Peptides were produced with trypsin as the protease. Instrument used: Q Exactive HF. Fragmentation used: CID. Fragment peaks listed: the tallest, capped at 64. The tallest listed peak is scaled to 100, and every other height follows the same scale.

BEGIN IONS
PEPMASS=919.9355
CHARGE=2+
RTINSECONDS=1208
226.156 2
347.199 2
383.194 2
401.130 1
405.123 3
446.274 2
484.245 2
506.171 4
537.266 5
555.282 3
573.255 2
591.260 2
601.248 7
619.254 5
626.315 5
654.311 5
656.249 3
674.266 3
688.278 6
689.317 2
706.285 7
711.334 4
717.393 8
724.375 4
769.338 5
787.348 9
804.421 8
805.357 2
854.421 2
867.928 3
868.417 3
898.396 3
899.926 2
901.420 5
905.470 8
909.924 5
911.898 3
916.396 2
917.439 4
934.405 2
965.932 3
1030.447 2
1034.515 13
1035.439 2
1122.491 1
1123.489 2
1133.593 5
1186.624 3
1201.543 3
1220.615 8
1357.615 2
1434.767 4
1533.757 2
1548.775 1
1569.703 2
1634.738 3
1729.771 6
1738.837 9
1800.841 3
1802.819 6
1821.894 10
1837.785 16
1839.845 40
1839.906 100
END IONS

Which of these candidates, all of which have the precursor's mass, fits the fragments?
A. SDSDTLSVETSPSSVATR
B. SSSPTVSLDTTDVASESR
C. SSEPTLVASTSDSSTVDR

SDSDTLSVETSPSSVATR, choice A.

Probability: 99%
Explained peaks: y3 = 347.20; b4 = 405.12; y4 = 446.27; b5 = 506.17; a6 = 591.26; b6-H2O = 601.25; b6 = 619.25; b7-H2O = 688.28; b7 = 706.29; y7 = 717.39; b8-H2O = 787.35; y8 = 804.42; b8 = 805.36; y9 = 905.47; b9-H2O = 916.40; b9 = 934.41; y10 = 1034.52; b10 = 1035.44; b11 = 1122.49; b11 iso1 = 1123.49; y11 = 1133.59; b12-H2O = 1201.54; y12 = 1220.62; y14 = 1434.77